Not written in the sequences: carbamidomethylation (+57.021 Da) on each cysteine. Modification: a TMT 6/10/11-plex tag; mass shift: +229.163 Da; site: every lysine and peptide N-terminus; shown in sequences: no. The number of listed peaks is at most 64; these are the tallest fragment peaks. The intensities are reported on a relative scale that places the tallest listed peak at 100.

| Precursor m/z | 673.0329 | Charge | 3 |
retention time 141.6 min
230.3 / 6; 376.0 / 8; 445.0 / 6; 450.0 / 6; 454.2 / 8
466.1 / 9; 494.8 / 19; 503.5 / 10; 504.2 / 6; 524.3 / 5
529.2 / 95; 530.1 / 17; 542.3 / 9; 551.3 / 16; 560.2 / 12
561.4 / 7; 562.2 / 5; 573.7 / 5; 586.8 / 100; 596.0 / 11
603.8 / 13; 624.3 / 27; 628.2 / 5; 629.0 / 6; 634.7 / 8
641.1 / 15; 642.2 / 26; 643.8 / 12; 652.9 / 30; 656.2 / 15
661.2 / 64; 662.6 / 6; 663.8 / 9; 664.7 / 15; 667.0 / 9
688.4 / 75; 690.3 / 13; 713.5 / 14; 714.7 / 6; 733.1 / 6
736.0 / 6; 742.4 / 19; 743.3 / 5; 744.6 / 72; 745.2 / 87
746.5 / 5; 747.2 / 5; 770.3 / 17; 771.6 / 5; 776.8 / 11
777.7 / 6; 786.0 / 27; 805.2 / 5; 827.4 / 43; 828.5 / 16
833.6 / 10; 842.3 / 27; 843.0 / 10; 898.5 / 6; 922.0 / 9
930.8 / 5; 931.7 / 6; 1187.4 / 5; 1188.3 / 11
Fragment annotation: 529.2 is y4, 642.2 is y5 +L, 713.5 is y6 +A, 770.3 is y7 +G, 827.4 is y8 +G, 898.5 is y9 +A, 450.0 is y9 2+, 560.2 is b9 2+, 596.0 is b10 2+ +A, 652.9 is b12 2+ +GG, 688.4 is b13 2+ +A, 745.2 is b14 2+ +L, 922.0 is b17 2+ +PWA, 454.2 is b2-NH3, 842.3 is b6-H2O, 551.3 is b9-H2O 2+, 586.8 is b10-H2O 2+, 643.8 is b12-H2O 2+, 736.0 is b14-H2O 2+, 624.3 is b11 2+ or y5-H2O, 667.0 is prec-H2O 3+, 530.1 is y4 M+1, 714.7 is y6 M+1, 828.5 is y8 M+1
ID: LQQFGGASTAGGALPWAR - high
Molecular formula: C88[13C]4H142N25[15N]O25 | Calculated monoisotopic mass: 2016.0744 Da | Precursor error: +1.2 ppm | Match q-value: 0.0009 | Source protein: SH3 and multiple ankyrin repeat domains protein 1 (Shank1, D3YZU1) | Protein positions: 1884-1901 | Taxon: Mus musculus | Stretches of unproven order: L1-T9, P15-A17

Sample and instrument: The study's record names Homo sapiens and Mus musculus. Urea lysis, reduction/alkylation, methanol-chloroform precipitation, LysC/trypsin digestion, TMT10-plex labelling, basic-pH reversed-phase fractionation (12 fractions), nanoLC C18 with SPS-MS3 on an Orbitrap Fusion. Sample details: material: hippocampus; tmt channels: Ubqln2 knockout and wild type littermates mixed; method: TMT10-plex SPS-MS3, Orbitrap Fusion; fraction: 6. Protein cleavage by trypsin. Tandem mass spectra were obtained by CID. Fragment masses are of low resolution, good to about 0.5 m/z.